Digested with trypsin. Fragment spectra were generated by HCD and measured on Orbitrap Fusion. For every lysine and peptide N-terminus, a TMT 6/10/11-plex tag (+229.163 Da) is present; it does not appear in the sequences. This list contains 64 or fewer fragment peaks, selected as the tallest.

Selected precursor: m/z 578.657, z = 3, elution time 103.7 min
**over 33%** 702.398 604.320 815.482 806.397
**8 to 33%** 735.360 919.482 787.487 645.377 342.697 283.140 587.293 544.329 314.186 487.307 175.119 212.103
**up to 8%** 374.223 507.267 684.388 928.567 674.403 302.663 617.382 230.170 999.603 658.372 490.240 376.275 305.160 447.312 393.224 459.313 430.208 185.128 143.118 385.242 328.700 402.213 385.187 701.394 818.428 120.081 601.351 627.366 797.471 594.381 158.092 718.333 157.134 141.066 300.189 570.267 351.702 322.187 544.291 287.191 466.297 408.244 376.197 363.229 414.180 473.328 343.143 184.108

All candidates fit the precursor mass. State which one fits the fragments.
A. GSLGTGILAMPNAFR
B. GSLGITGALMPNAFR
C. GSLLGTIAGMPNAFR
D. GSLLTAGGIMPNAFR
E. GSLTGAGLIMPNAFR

GSLGTGILAMPNAFR, choice A.

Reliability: confident, 99%
Identified fragments: {"120.08": "immonium F", "157.13": "int. LA-CO", "158.09": "y1-NH3", "175.12": "y1", "184.11": "int. PN-CO", "185.13": "int. LA", "212.10": "int. PN", "230.17": "tag ion", "283.14": "int. PNA", "287.19": "b1", "302.66": "y5++", "305.16": "y2-NH3", "322.19": "y2", "343.14": "int. MPN", "374.22": "b2", "376.20": "y3-NH3", "385.24": "int. TGIL", "393.22": "y3", "414.18": "int. AMPN", "430.21": "int. PNAF", "459.31": "a3", "487.31": "b3", "490.24": "y4-NH3", "507.27": "y4", "544.33": "b4", "587.29": "y5-NH3", "604.32": "y5", "617.38": "a5", "627.37": "b5-H2O", "645.38": "b5", "674.40": "a6", "684.39": "b6-H2O", "702.40": "b6", "718.33": "y6-NH3", "735.36": "y6", "787.49": "a7", "797.47": "b7-H2O", "806.40": "y7", "815.48": "b7", "919.48": "y8", "928.57": "b8", "999.60": "b9"}